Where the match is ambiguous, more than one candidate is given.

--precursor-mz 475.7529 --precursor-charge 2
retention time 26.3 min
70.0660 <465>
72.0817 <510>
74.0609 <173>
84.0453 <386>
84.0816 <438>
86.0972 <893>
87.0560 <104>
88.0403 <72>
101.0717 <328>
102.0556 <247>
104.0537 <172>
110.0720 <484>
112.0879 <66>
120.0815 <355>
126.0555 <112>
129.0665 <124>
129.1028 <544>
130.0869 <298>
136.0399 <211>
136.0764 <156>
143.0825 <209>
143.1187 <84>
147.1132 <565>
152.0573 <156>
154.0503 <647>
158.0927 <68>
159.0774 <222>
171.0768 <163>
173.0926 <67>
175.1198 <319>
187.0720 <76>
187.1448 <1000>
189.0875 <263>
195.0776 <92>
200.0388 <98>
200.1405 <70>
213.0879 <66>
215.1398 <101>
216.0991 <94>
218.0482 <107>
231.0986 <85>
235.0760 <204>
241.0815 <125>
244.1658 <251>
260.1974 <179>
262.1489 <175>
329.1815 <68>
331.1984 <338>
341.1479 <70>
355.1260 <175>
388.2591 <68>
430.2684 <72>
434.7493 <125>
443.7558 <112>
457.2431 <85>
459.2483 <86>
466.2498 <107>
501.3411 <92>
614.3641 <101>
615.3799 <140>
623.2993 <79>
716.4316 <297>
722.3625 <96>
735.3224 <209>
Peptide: SM(ox)TNLQIK (0.99)
Chemical formula: C39H71N11O14S | Monoisotopic mass: 949.4903 Da | Intensity explained: 38% | Backbone bonds with an ion: 6 of 7 | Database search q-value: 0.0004 | Protein match: ATP-dependent RNA helicase DDX19A (DDX19A, Q9NUU7) | Observed mass: 949.491 Da | Residues whose order the peaks leave open: S1-M2
Marked peaks:
70.0660 <465> none
72.0817 <510> none
74.0609 <173> imm. T
84.0453 <386> imm. Q-NH3
84.0816 <438> imm. K-NH3
86.0972 <893> imm. L/I
87.0560 <104> imm. N
88.0403 <72> none
101.0717 <328> imm. Q
102.0556 <247> none
104.0537 <172> imm. M
110.0720 <484> none
112.0879 <66> none
120.0815 <355> none
126.0555 <112> none
129.0665 <124> none
129.1028 <544> y1-H2O
130.0869 <298> y1-NH3
136.0399 <211> none
136.0764 <156> none
143.0825 <209> none
143.1187 <84> none
147.1132 <565> y1
152.0573 <156> none
154.0503 <647> none
158.0927 <68> none
159.0774 <222> none
171.0768 <163> b2-CH4SO
173.0926 <67> none
175.1198 <319> none
187.0720 <76> none
187.1448 <1000> none
189.0875 <263> none
195.0776 <92> none
200.0388 <98> none
200.1405 <70> none
213.0879 <66> none
215.1398 <101> none
216.0991 <94> none
218.0482 <107> none
231.0986 <85> none
235.0760 <204> b2
241.0815 <125> none
244.1658 <251> none
260.1974 <179> y2
262.1489 <175> none
329.1815 <68> internal-TNL
331.1984 <338> none
341.1479 <70> none
355.1260 <175> none
388.2591 <68> y3
430.2684 <72> none
434.7493 <125> none
443.7558 <112> prec-CH4SO++
457.2431 <85> internal-TNLQ
459.2483 <86> none
466.2498 <107> none
501.3411 <92> y4
614.3641 <101> none
615.3799 <140> y5
623.2993 <79> none
716.4316 <297> y6
722.3625 <96> none
735.3224 <209> none

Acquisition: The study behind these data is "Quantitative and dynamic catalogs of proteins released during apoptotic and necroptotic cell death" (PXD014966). Species: Homo sapiens. The sample: treatment: vehicle (DMSO); time: 7 h; method: label-free. Digestion enzyme: trypsin. Acquired with HCD fragmentation.